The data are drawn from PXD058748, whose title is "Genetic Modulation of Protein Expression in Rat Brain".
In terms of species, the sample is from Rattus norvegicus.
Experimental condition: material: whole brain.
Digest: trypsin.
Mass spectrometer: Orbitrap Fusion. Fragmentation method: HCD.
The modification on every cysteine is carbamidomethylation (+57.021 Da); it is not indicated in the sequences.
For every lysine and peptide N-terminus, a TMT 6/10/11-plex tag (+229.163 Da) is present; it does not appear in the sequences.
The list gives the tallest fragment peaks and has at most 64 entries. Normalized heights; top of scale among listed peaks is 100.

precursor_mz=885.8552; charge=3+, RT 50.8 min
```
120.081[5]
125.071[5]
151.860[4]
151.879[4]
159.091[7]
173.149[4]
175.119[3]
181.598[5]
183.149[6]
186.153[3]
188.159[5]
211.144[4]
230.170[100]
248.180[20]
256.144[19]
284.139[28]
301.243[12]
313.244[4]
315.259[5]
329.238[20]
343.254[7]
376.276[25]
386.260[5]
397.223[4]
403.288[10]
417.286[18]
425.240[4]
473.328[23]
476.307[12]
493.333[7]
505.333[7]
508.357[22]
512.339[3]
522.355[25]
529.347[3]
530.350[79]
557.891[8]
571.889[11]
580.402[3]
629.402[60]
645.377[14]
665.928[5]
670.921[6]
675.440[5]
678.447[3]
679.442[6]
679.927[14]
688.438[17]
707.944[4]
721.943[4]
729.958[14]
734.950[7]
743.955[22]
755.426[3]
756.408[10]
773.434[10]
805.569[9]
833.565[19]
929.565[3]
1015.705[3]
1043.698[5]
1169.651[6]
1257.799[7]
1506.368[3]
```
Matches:
  VFKPLVDTQPWLQDGPK, very high, 99%
Calculated monoisotopic mass: 2654.5404 Da
Precursor mass error: +1.3 ppm
Explained intensity: 76%
Bond coverage: 13 of 16
Source protein: LIM domain-containing protein 1 (Limd1, B5DEH0)
Position in protein: 313-329
Organism: Rattus norvegicus
Precursor neutral mass: 2654.544 Da
Ion assignments:
F immonium	120.08
W immonium	159.09
internal PL-CO	183.15
internal PL	211.14
intact tag	230.17
internal PW-CO	256.14
internal PW	284.14
a_1	301.24
b_1	329.24
y_1	376.28
internal PWL	397.22
b_3^2+	417.29
internal PLVD	425.24
y_2	473.33
b_2	476.31
internal FK	505.33
y_3-H2O	512.34
b_5^2+	522.36
y_3	530.35
b_6^2+	571.89
b_7^2+	629.40
y_4	645.38
b_8-H2O^2+	670.92
b_8^2+	679.93
b_9-H2O^2+	734.95
b_9^2+	743.96
y_5-H2O	755.43
y_5-NH3	756.41
y_5	773.43
a_3	805.57
b_3	833.57
a_5	1015.71
b_5	1043.70
y_8	1169.65
b_7	1257.80